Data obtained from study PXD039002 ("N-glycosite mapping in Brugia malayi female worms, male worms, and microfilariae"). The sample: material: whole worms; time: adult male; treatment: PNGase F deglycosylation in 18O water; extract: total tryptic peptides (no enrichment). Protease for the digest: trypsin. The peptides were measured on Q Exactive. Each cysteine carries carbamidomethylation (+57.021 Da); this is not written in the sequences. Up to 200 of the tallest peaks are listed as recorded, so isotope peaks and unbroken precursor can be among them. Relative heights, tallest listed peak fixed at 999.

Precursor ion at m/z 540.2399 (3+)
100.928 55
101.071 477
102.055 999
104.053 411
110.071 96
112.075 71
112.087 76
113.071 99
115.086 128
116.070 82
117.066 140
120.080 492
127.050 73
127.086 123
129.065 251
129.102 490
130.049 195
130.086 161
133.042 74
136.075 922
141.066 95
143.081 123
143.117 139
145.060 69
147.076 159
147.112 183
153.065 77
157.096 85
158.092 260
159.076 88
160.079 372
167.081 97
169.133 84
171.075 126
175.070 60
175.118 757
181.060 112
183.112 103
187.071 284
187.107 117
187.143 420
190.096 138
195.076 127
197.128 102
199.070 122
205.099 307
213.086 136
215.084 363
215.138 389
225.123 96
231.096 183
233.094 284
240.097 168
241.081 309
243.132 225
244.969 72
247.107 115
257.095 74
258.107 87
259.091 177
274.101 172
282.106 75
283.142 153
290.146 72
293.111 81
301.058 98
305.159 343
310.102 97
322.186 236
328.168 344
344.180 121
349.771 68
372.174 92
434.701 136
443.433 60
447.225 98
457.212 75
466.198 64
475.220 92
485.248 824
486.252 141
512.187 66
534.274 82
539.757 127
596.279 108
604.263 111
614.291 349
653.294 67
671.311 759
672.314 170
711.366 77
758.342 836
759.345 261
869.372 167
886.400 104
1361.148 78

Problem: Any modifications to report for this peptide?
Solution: No reportable modification.

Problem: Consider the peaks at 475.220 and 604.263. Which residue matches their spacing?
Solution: With a residue mass of 129.043, glutamate (E) matches the gap of 129.043.

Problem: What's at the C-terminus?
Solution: Arginine (R).

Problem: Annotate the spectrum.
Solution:
ion	m/z
Imm-Q	101.071
Imm-E	102.055
Imm-M	104.053
Imm-R-NH3	112.087
int SG-CO	117.066
Imm-F	120.080
int SG-H2O	127.050
Imm-Y	136.075
int SG	145.060
y(1)-NH3	158.092
int GE-CO	159.076
y(1)	175.118
int GE	187.071
int TI-CO	187.143
int TI-H2O	197.128
a(2)	205.099
b(2)-H2O	215.084
int TI	215.138
int IE-H2O	225.123
int EE-CO	231.096
b(2)	233.094
int EQ-H2O	240.097
int EE-H2O	241.081
int IE	243.132
int EQ	258.107
int EE	259.091
int SGE	274.101
int EY	293.111
y(2)-NH3	305.159
y(2)	322.186
b(3)-H2O	328.168
int TIE	344.180
int IEE	372.174
y(7)-H2O²⁺	434.701
a(4)	447.225
b(4)-H2O	457.212
b(4)	475.220
y(3)	485.248
y(3) isotope	486.252
y(4)-H2O	596.279
b(5)	604.263
y(4)	614.291
y(5)-H2O	653.294
y(5)	671.311
y(5) isotope	672.314
y(6)	758.342
y(6) isotope	759.345
y(7)-NH3	869.372
y(7)	886.400

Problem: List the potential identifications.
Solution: MTIEEEQSGEYFR
Probability: 99%